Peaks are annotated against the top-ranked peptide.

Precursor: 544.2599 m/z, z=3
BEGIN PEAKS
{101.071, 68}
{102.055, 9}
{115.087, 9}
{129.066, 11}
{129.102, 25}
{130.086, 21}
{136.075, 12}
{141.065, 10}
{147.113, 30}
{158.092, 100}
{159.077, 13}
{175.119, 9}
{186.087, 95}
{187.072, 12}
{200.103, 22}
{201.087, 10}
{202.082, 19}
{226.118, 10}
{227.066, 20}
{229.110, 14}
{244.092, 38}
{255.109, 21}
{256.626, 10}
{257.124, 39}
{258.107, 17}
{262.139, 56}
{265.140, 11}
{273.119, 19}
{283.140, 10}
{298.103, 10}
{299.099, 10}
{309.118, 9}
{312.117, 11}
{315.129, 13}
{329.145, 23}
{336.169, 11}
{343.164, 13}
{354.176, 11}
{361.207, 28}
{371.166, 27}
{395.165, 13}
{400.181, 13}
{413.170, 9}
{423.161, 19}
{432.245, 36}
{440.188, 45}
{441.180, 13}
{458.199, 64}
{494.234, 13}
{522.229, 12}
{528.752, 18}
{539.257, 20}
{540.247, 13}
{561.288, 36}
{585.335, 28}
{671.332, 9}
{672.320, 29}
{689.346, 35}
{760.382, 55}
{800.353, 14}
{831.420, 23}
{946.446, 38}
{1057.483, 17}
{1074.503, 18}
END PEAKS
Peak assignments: 147.113 (y1 +K), 262.139 (y2 +D), 361.207 (y3 +V), 432.245 (y4 +A), 561.288 (y5 +E), 689.346 (y6 +Q), 760.382 (y7 +A), 831.420 (y8 +A), 946.446 (y9 +D), 1074.503 (y10 +Q), 186.087 (b2 +(cam)-GA), 257.124 (b3 +A), 371.166 (b4 +N), 458.199 (b5 +S), 800.353 (b8 +VQD), 129.102 (y1-H2O), 130.086 (y1-NH3), 671.332 (y6-H2O), 672.320 (y6-NH3), 336.169 (y6-H2O++), 1057.483 (y10-NH3), 528.752 (y10-H2O++), 440.188 (b5-H2O), 539.257 (b6-H2O), 158.092 (a2), 159.077 (DA-CO internal), 187.072 (DA internal), 200.103 (AQ internal), 201.087 (EA internal), 202.082 (NS internal), 244.092 (QD internal), 255.109 (ANS-H2O internal), 258.107 (QE internal), 273.119 (ANS internal), 315.129 (QDA internal), 329.145 (AQE internal), 400.181 (AAQE internal), 101.071 (imm. Q), 102.055 (imm. E)
Assignment: (cam)-GAANSVQDAAQEAVDK
P(correct): 70%
Competing matches: other (30%)
Measured neutral mass: 1629.758 Da

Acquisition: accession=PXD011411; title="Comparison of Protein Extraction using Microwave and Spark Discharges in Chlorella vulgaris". Sample organism: Chlorella vulgaris. Recorded for this sample: material: whole cells; treatment: spark discharge; extract: pellet; time: directly processed. Enzyme: trypsin. The spectra come from Q Exactive, and fragmentation was by HCD.